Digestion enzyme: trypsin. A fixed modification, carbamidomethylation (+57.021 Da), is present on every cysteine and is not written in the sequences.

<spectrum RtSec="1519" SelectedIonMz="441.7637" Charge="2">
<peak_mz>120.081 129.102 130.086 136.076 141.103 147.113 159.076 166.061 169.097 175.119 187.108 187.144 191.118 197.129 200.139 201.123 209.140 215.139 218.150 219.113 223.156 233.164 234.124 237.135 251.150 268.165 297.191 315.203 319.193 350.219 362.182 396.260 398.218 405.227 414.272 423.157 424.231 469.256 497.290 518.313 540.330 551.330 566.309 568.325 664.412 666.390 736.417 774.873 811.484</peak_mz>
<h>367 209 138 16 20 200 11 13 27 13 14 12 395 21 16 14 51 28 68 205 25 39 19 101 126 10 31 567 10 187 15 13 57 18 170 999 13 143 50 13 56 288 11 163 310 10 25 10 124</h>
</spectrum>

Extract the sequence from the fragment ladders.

The precursor ion at m/z 441.7637 carries charge 2+, so its neutral mass is 881.513 Da.

Series: y; read from: C-terminus; start: water plus a proton (19.018):
y1 147.113: +128.095 = K
y2 218.150: +71.037 = A
y3 315.203: +97.053 = P
y4 414.272: +99.069 = V
y5 551.330: +137.058 = H
y6 664.412: +113.082 = L/I
y7 811.484: +147.072 = F
From the end of the y ladder to the whole peptide (MH+): 71.04 = A

b series, read from the N-terminus, beginning at a proton (1.007):
b2 219.113: +218.106 = a gap consistent with A + F
b4 469.256: +250.143 = a gap consistent with H + L/I
b5 568.325: +99.069 = V
b7 736.417: +168.092 = a gap consistent with A + P
Spacing between the final b ion and MH+ minus water: 128.09 = K

The peptide comes out as AFLHVPAK, calculated mass 881.512 Da. Note that the steps do not separate L from I.

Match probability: 99%
Identified fragments:
y3: 315.203
a2: 191.118
F immonium: 120.081
y6: 664.412
y5: 551.330
y1-18: 129.102
b2: 219.113
y1: 147.113
internal-LHV: 350.219
y4: 414.272
b5: 568.325
b4: 469.256
y1-17: 130.086
internal-LH: 251.150
y7: 811.484
internal-HV: 237.135
y2: 218.150
internal-FLH: 398.218
a5: 540.330
internal-HV-28: 209.140
internal-FLHV: 497.290
y3-18: 297.191
internal-PA: 169.097
internal-LH-28: 223.156
b7: 736.417
internal-VP: 197.129
internal-PA-28: 141.103
internal-HVPA: 405.227
y2-18: 200.139
y2-17: 201.123
y4-18: 396.260
internal-VPA: 268.165